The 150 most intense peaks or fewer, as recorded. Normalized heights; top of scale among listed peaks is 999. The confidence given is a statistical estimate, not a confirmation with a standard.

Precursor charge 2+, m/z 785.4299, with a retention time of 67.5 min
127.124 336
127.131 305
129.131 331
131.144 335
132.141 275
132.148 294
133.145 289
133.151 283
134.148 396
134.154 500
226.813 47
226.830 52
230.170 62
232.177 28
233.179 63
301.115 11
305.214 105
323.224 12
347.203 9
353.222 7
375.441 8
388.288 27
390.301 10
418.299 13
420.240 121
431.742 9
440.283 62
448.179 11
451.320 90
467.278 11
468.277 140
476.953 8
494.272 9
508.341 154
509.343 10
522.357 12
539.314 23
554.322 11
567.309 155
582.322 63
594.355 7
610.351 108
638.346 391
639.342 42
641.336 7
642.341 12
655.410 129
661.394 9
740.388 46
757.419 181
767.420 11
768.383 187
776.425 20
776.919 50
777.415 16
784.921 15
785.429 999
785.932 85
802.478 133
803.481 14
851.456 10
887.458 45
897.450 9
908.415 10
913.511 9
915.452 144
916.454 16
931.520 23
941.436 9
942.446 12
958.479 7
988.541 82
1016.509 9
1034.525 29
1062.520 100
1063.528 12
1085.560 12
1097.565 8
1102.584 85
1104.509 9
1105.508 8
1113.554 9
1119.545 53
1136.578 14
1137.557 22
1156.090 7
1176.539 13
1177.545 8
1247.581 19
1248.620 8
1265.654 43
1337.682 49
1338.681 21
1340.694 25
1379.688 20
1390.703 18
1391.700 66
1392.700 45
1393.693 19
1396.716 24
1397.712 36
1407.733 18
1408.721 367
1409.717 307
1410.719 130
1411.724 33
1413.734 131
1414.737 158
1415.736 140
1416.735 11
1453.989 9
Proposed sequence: [TMTpro]-YNGEFFGK[TMTpro] (high)
Calculated monoisotopic mass: 1568.8484 Da; Precursor mass error: -2.0 ppm; Bonds covered: 7 of 7; Source protein: Fumarylacetoacetate hydrolase family protein (Bd0294, Q6MR07); Residues: 225-232; Species: Bdellovibrio bacteriovorus; Precursor neutral mass: 1568.845 Da; Order taken from the database: none
Fragment matches:
- reporter, 127.124
- reporter, 127.131
- reporter, 129.131
- reporter, 131.144
- reporter, 132.141
- reporter, 132.148
- reporter, 133.145
- reporter, 133.151
- reporter, 134.148
- reporter, 134.154
- NGE internal, 301.115
- tag ion, 305.214
- a1, 440.283
- NGEF internal, 448.179
- y1, 451.320
- b1, 468.277
- y2, 508.341
- y2 isotope, 509.343
- a2, 554.322
- b2, 582.322
- y3, 655.410
- a4, 740.388
- b4, 768.383
- prec-H2O++, 776.425
- prec-NH3++, 776.919
- prec-NH3++ isotope, 777.415
- prec++, 785.429
- prec++ isotope, 785.932
- y4, 802.478
- y4 isotope, 803.481
- a5, 887.458
- b5-H2O, 897.450
- y5-H2O, 913.511
- b5, 915.452
- b5 isotope, 916.454
- y5, 931.520
- y6, 988.541
- a6, 1034.525
- b6, 1062.520
- b6 isotope, 1063.528
- y7-NH3, 1085.560
- y7, 1102.584
- b7, 1119.545

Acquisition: The analysed material came from Bdellovibrio bacteriovorus HD100. Conditions of this sample: strain: HD100 and K-12 MG1655; material: cell pellet; genotype: wild type; medium: Ca/HEPES buffer. Proteins were cut into peptides with trypsin. Mass spectrometer: Orbitrap Fusion Lumos.